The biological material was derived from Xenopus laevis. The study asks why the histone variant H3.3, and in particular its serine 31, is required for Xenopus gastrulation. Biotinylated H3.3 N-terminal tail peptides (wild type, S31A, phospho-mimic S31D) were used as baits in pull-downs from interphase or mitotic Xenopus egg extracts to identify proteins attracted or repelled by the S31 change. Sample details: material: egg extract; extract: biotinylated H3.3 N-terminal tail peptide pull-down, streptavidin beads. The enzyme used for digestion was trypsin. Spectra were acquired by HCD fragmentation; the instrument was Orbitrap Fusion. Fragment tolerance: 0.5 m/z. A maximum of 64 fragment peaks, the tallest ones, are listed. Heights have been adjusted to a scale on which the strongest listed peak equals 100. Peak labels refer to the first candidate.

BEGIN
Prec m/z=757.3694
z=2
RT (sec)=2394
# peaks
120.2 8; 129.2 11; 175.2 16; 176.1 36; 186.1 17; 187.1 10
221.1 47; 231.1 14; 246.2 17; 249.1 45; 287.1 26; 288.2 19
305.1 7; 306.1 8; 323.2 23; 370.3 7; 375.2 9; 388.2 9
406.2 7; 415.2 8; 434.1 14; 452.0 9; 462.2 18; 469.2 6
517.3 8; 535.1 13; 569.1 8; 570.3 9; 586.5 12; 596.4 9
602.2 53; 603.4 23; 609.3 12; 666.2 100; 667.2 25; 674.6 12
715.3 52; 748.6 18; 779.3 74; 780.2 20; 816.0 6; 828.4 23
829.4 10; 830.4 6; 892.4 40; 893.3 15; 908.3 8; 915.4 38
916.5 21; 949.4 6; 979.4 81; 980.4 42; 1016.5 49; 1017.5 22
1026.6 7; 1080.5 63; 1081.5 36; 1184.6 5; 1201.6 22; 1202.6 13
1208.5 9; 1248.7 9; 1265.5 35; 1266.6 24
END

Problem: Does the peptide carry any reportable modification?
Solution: Yes, list oxidation on M10.

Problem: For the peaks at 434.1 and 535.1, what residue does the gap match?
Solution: A difference of 101.0 is observed; it matches threonine (T), residue mass 101.0.

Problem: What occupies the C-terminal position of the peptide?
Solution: R = arginine.

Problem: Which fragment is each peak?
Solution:
mz,ion
666.2,y6
979.4,y9
779.3,y7
1080.5,y10
221.1,a2
249.1,b2
980.4,y9 M+1
892.4,y8
1081.5,y10 M+1
1265.5,y12
667.2,y6 M+1
1266.6,y12 M+1
780.2,y7 M+1
462.2,y4
748.6,precursor-H2O 2+
246.2,y2
175.2,y1
893.3,y8 M+1
434.1,b4
231.1,b2-H2O
535.1,b5
609.3,y5
1208.5,y11
375.2,y3
517.3,b5-H2O
306.1,b3
406.2,a4

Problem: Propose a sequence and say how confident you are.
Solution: FTGQTSLLGM(ox)SEAR
Certainty: secure
Lower-ranked matches: none found